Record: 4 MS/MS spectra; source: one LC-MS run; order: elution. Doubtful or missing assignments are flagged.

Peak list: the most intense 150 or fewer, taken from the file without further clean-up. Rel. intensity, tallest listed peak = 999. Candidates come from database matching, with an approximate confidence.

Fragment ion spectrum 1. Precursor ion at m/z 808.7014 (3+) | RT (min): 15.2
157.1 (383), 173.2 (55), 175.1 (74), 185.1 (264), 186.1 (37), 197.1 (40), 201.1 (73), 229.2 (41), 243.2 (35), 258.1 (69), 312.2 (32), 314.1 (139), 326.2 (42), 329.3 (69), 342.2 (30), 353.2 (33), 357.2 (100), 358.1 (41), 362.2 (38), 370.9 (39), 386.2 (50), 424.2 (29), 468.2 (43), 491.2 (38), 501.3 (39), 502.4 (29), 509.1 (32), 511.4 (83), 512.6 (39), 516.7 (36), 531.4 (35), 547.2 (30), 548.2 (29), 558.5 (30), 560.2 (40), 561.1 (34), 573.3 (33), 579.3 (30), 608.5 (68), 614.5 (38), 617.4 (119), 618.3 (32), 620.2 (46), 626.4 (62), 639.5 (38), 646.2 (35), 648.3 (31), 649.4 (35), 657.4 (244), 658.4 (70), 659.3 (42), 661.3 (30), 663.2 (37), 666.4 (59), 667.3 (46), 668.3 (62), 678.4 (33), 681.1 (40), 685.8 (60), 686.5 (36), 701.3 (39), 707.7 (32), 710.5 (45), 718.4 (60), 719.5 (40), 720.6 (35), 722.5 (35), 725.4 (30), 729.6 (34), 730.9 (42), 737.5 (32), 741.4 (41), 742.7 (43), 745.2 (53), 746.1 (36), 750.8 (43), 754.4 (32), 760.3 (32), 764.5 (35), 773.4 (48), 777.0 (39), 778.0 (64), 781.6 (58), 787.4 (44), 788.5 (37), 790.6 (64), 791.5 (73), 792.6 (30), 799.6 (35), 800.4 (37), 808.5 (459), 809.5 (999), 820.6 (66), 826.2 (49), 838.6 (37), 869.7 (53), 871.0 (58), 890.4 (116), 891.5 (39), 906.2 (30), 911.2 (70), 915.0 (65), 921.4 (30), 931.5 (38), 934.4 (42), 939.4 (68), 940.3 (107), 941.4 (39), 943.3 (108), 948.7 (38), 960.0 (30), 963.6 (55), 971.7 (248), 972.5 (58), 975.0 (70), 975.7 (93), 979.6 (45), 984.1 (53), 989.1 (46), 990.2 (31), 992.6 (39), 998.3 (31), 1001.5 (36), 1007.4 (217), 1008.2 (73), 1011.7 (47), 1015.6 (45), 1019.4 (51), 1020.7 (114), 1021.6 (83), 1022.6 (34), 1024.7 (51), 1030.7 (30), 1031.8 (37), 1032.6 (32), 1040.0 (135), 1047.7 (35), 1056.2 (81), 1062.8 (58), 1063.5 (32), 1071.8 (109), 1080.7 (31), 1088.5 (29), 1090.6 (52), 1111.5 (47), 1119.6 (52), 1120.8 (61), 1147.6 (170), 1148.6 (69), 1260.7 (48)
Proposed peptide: ALEAGGSTSAM(+15.99)TPDSPPT(+79.97)PTQRR (0.90)
Calculated monoisotopic mass: 2423.0788 Da | Backbone bonds with an ion: 12 of 22 | Protein: Interferon gamma receptor 1 (Ifngr1, P15261)
Peak identities: 157.1 (a2 or y1-18), 175.1 (y1), 185.1 (b2), 314.1 (b3), 424.2 (b5-18), 617.4 (y11-98(2+)), 657.4 (y5), 658.4 (y5 iso1), 666.4 (y11(2+)), 790.6 (y13(2+)), 826.2 (y14(2+)), 838.6 (y6), 869.7 (y15(2+)), 963.6 (y17(2+)), 971.7 (y19-98(2+)), 1007.4 (y20-98(2+)), 1020.7 (y19(2+)), 1056.2 (y20(2+)), 1119.6 (y9), 1120.8 (y21(2+))

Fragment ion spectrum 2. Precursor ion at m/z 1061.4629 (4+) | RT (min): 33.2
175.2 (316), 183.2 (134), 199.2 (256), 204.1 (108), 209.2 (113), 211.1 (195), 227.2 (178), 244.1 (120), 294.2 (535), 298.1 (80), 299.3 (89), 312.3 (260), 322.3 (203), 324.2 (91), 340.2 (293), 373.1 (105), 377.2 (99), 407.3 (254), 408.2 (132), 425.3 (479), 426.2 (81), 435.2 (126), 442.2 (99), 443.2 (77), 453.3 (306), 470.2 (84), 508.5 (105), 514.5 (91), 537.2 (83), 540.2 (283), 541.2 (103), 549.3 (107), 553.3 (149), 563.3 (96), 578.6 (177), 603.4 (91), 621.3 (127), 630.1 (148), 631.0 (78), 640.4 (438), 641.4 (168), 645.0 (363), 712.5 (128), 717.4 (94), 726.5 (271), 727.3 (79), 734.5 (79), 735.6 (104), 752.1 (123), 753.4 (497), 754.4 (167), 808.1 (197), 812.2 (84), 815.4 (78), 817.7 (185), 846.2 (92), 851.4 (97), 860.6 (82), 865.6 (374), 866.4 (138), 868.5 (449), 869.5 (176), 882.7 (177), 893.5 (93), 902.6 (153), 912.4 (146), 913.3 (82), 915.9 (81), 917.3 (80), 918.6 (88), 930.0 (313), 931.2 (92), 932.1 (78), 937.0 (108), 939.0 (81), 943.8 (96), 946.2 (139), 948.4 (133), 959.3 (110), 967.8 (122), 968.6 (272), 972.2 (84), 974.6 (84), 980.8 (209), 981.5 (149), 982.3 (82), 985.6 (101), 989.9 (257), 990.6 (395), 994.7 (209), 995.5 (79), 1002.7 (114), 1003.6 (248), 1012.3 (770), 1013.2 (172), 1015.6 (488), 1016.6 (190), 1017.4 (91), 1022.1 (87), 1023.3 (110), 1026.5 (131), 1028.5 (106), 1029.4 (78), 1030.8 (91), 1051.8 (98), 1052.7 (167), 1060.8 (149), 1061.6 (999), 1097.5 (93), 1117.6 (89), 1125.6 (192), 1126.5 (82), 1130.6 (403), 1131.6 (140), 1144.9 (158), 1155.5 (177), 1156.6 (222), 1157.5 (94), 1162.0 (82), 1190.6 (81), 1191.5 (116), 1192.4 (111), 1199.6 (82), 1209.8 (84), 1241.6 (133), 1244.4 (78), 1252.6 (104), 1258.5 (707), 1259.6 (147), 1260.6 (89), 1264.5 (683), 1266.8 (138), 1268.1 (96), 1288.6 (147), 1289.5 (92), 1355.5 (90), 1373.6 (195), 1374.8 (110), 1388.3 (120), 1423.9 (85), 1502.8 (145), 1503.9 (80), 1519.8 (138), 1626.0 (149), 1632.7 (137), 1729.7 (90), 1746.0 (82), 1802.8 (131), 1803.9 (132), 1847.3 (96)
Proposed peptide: EPLLPPDDDTRDNVYYYDEEGGGEEDQDFDLSQLHR as its M+1 isotope (0.50); or EPLLPPDDDTRDN(+0.98)VYYYDEEGGGEEDQDFDLSQLHR (0.20); or EPLLPPDDDTRDNVYYYDEEGGGEEDQ(+0.98)DFDLSQLHR (0.10)
Protein: Cadherin-1 (Cdh1, P09803)
Peak identities under the best match: 175.2 (y1), 199.2 (a2), 294.2 (y2-18), 312.3 (y2), 340.2 (b3), 407.3 (y3-18), 425.3 (y3), 426.2 (y3 iso1), 453.3 (b4), 553.3 (y4), 640.4 (y5), 641.4 (y5 iso1), 753.4 (y6), 754.4 (y6 iso1), 868.5 (y7), 869.5 (y7 iso1), 1015.6 (y8), 1016.6 (y8 iso1), 1130.6 (y9), 1131.6 (y9 iso1), 1241.6 (y10-17), 1258.5 (y10), 1259.6 (y10 iso1), 1373.6 (y11), 1374.8 (y11 iso1), 1502.8 (y12), 1503.9 (y12 iso1), 1626.0 (y27(2+)), 1802.8 (y16), 1803.9 (y16 iso1)

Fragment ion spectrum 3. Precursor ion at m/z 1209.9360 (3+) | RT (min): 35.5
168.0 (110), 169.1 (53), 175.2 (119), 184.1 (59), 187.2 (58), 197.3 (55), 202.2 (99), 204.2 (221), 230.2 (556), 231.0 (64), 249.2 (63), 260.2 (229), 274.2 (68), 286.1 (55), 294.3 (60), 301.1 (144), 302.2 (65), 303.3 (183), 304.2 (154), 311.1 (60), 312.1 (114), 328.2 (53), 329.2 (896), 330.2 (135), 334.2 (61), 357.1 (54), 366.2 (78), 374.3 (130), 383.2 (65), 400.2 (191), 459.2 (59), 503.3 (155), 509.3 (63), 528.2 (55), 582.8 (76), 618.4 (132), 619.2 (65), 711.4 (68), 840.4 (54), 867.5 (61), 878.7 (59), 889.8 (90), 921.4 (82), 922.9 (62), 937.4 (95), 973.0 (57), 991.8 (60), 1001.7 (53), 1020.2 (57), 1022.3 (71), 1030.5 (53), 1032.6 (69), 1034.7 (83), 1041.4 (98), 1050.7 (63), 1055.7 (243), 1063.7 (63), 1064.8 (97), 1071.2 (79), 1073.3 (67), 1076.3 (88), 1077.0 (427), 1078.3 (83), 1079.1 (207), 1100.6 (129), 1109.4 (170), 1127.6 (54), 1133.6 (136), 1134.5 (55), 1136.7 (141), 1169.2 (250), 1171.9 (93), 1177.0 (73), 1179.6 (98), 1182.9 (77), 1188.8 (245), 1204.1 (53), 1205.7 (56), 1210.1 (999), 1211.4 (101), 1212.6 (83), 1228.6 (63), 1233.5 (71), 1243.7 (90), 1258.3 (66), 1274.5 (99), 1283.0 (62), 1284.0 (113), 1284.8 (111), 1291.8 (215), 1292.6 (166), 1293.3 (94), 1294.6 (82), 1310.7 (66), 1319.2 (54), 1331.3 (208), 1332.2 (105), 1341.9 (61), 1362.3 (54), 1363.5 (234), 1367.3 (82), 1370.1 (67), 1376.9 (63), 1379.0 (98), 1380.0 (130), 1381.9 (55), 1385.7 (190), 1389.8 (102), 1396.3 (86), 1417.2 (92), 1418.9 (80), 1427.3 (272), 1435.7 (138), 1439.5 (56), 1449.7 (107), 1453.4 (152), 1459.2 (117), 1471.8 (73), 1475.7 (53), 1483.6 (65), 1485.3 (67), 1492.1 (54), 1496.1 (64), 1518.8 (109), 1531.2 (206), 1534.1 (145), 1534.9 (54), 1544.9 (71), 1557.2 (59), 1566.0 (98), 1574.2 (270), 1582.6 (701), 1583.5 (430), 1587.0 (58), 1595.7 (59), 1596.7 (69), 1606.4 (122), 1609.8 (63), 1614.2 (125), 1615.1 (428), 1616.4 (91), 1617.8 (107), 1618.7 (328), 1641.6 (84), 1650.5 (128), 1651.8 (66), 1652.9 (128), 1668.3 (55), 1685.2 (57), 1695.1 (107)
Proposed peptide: NDVAPTLM(+15.99)SVPQYRPRPAN(+0.98)PDEIGNFIDENLK (0.55); or NDVAPTLM(+15.99)SVPQ(+0.98)YRPRPANPDEIGNFIDENLK (0.30)
Protein: Cadherin-1 (Cdh1, P09803)
Peak identities under the best match: 202.2 (a2), 230.2 (b2), 260.2 (y2), 301.1 (a3), 311.1 (b3-18), 312.1 (b3-17), 329.2 (b3), 374.3 (y3), 383.2 (b4-17), 400.2 (b4), 503.3 (y4), 618.4 (y5), 619.2 (y5 iso1), 711.4 (b7), 840.4 (b8-18), 921.4 (b16(2+)), 1032.6 (y9-17), 1077.0 (y28(3+)), 1169.2 (b21(2+)), 1291.8 (y11), 1385.7 (y24(2+)), 1459.2 (y25(2+)), 1615.1 (y28(2+)), 1618.7 (y14), 1650.5 (y29(2+))

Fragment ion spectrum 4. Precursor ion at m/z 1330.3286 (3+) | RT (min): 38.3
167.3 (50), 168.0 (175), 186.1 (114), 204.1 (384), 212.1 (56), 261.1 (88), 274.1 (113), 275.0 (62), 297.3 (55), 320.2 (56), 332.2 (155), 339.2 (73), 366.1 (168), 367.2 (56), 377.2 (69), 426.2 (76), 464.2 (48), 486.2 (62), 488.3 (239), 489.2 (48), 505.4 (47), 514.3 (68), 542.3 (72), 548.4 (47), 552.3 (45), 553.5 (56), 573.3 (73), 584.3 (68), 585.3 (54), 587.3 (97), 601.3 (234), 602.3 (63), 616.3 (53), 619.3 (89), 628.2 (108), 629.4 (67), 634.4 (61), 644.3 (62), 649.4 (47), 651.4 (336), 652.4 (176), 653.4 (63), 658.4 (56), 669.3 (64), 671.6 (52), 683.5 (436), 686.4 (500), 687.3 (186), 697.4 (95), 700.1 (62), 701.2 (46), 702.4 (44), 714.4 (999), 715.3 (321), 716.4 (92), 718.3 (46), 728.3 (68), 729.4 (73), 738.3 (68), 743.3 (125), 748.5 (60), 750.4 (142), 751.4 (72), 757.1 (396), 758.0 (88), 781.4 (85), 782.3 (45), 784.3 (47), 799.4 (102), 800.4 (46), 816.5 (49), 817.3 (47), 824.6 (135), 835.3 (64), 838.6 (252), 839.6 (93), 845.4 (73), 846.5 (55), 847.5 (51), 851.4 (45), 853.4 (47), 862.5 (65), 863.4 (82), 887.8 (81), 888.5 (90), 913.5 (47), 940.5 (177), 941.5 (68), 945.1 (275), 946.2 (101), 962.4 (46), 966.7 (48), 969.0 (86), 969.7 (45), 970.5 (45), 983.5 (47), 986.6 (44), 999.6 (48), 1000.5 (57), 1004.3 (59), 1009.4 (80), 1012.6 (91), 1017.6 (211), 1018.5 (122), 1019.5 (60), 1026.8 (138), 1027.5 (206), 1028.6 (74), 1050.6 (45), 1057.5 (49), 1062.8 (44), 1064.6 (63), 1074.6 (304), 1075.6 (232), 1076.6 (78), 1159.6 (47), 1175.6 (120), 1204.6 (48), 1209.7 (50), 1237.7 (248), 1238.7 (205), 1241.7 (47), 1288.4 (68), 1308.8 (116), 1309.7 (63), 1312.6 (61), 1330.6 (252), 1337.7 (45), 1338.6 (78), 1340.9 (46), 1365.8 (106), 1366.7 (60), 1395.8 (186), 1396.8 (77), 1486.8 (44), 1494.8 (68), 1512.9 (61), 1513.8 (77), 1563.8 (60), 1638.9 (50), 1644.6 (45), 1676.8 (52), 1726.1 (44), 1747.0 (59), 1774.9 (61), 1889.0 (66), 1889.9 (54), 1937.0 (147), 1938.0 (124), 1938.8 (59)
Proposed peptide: YRGSHIPESPLQFYVNYPNSGSVSAYGPGLVYGVANK as its M+1 isotope (0.90)
Calculated monoisotopic mass: 3986.9592 Da | Backbone bonds with an ion: 23 of 36 | Protein: Filamin-B (Flnb, Q80X90)
Peak identities: 261.1 (y2), 320.2 (b2), 332.2 (y3), 377.2 (b3), 464.2 (b4), 488.3 (y5), 489.2 (y5 iso1), 514.3 (b9(2+)), 584.3 (b5-17), 601.3 (b5), 602.3 (b5 iso1), 619.3 (b11(2+) or y12(2+)), 634.4 (y6-17), 651.4 (y6), 652.4 (y6 iso1), 683.5 (b12(2+)), 686.4 (a6), 697.4 (b6-17), 714.4 (b6), 715.3 (b6 iso1), 750.4 (y7), 751.4 (y7 iso1), 757.1 (b13(2+)), 838.6 (b14(2+)), 863.4 (y18(2+) or y8), 940.5 (b8), 941.5 (b8 iso1), 945.1 (b16(2+)), 969.0 (y20(2+)), 1009.4 (b9-18), 1017.6 (y10), 1018.5 (y10 iso1), 1026.8 (b17(2+)), 1027.5 (b9), 1028.6 (b9 iso1), 1050.6 (y21(2+)), 1074.6 (y11), 1075.6 (y11 iso1), 1175.6 (b20(2+) or y33(3+)), 1209.7 (a11), 1237.7 (y12 or b11), 1308.8 (y13), 1309.7 (y13 iso1), 1365.8 (b12), 1366.7 (b12 iso1), 1395.8 (y14), 1396.8 (y14 iso1), 1512.9 (b13), 1638.9 (y17), 1774.9 (b15), 1889.0 (b16), 1889.9 (b16 iso1), 1937.0 (y20), 1938.0 (y20 iso1)

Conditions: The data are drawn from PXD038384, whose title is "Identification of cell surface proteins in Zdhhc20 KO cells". organism=Mus musculus. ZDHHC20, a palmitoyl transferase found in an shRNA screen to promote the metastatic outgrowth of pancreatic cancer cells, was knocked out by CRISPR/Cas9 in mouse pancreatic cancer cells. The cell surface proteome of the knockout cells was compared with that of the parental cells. Cell surface proteins biotinylated with Sulfo-NHS-SS-biotin and enriched, then digested; about 1 µg loaded on Evotips and separated on an Evosep One (15 cm column, 44 min) coupled to an Orbitrap Fusion Lumos, positive mode, with ion trap CID MS2. The sample: material: pancreatic cancer cells; genotype: wild type (parental); extract: cell surface biotinylation enrichment. Digest: trypsin. Setup: Orbitrap Fusion Lumos, HCD. Fragment masses are of low resolution, good to about 0.5 m/z.